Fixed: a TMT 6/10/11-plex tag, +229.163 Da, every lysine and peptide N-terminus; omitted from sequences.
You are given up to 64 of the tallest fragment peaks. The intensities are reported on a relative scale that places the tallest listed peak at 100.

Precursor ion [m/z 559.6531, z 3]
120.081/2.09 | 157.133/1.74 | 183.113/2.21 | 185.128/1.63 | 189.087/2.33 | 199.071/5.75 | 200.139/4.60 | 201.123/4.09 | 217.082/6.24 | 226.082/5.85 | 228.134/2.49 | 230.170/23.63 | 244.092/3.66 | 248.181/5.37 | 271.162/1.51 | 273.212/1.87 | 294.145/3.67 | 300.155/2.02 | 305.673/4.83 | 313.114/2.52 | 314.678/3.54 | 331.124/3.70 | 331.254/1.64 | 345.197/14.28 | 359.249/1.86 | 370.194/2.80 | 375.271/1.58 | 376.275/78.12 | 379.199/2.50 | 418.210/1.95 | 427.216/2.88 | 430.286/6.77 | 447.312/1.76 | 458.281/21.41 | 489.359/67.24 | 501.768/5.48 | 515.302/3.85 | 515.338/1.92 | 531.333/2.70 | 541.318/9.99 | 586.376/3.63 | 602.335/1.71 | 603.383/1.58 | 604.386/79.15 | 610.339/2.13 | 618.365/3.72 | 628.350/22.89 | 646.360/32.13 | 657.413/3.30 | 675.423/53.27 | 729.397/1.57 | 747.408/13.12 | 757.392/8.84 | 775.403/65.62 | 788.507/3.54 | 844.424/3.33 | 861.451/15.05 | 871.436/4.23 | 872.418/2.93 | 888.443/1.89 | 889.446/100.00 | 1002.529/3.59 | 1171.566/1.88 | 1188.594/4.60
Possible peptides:
1) DITSENLADIK, probability 0.99
Mods: only the fixed ones
Explained intensity: 91%
Bonds covered: 9 of 10
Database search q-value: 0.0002
Source protein: E3 ubiquitin-protein ligase ariadne-1 (ari-1, Q94981)
Organism: Drosophila melanogaster
Order not shown by the fragments: T3-S4
Ion assignments: 157.133: int(LA-CO) | 185.128: int(LA) | 189.087: int(TS) | 199.071: int(SE-H2O) | 200.139: int(NL-CO) | 217.082: int(SE) | 226.082: int(EN-H2O) | 228.134: int(NL) | 230.170: cleaved tag | 244.092: int(EN) | 300.155: int(LAD) | 313.114: int(SEN-H2O) | 331.124: int(SEN) | 345.197: b1 | 359.249: y1-NH3 | 376.275: y1 | 430.286: a2 | 458.281: b2 | 489.359: y2 | 531.333: a3 | 541.318: b3-H2O | 586.376: y3-H2O | 604.386: y3 | 610.339: y9++ | 618.365: a4 | 628.350: b4-H2O | 646.360: b4 | 657.413: y4-H2O | 675.423: y4 | 747.408: a5 | 757.392: b5-H2O | 775.403: b5 | 788.507: y5 | 861.451: a6 | 871.436: b6-H2O | 872.418: b6-NH3 | 889.446: b6 | 1002.529: b7 | 1171.566: b9-NH3 | 1188.594: b9

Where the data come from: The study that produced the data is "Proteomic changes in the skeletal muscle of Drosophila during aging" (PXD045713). The material is from Drosophila melanogaster. Peptides were produced with trypsin as the protease. Peptides were fragmented with HCD and the spectra were recorded on Orbitrap Fusion.